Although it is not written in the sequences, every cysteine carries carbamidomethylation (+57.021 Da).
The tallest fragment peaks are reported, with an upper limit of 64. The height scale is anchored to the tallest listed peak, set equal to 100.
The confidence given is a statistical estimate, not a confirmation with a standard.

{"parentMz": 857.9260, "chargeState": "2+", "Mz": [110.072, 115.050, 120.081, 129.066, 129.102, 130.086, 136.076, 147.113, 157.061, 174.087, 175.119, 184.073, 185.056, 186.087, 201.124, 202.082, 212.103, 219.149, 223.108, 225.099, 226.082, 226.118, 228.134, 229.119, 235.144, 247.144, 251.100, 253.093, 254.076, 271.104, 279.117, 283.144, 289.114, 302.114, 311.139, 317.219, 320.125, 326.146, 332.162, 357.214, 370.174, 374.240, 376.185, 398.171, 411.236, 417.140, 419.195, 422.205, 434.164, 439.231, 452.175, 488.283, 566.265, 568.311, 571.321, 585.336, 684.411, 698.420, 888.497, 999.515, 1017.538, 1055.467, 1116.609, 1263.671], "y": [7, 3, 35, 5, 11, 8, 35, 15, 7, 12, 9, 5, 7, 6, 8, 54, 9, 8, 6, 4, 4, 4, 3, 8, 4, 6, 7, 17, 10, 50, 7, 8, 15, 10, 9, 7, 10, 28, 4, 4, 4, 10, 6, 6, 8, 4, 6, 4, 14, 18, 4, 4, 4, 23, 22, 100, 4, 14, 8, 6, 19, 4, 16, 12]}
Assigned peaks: 585.336 y5 | 202.082 b2 | 271.104 b3-H2O | 120.081 F immonium | 136.076 Y immonium | 326.146 int(PNN) | 568.311 y5-NH3 | 1017.538 y8 | 439.231 int(IPNN) | 1116.609 y9 | 289.114 b3 | 147.113 y1 | 698.420 y6 | 434.164 b4-H2O | 174.087 a2 | 1263.671 y10 | 129.102 y1-H2O | 302.114 int(EW[Trp->Kynurenin]-H2O) | 320.125 int(EW[Trp->Kynurenin]) | 374.240 y3 | 212.103 int(PN) | 311.139 int(YF) | 283.144 int(YF-CO) | 219.149 int(FV-CO) | 229.119 int(VE) | 130.086 y1-NH3 | 201.124 int(VE-CO) | 888.497 y7 | 185.056 b2-NH3 | 398.171 int(SYF) | 419.195 int(VEW[Trp->Kynurenin]) | 247.144 int(FV) | 376.185 int(FVE) | 184.073 b2-H2O | 566.265 int(FVEW[Trp->Kynurenin]) | 452.175 b4 | 488.283 y4 | 357.214 y3-NH3 | 228.134 int(NL)
Rank 1: NSSYFVEW[Trp->Kynurenin]IPNNLK, probability 0.90
Elemental formula: C79H115N19O24
Theoretical neutral mass: 1713.8362 Da
Precursor error: +0.7 ppm
Cleavages seen: 11 of 13
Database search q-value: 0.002
Precursor neutral mass: 1713.837 Da
Order taken from the database: N1-S2, N12-L13

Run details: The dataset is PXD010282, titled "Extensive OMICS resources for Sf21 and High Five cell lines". Species listed for the study: Spodoptera frugiperda and Trichoplusia ni. Conditions of this sample: strain: Sf21; material: cells; extract: tryptic peptides, high pH reversed-phase prefractionated; method: MaxQuant Andromeda peak list, HCD FTMS. Proteins were subjected to digestion with trypsin. These are deconvoluted peaks, so an ion of higher charge, the precursor included, can appear at its 1+ m/z.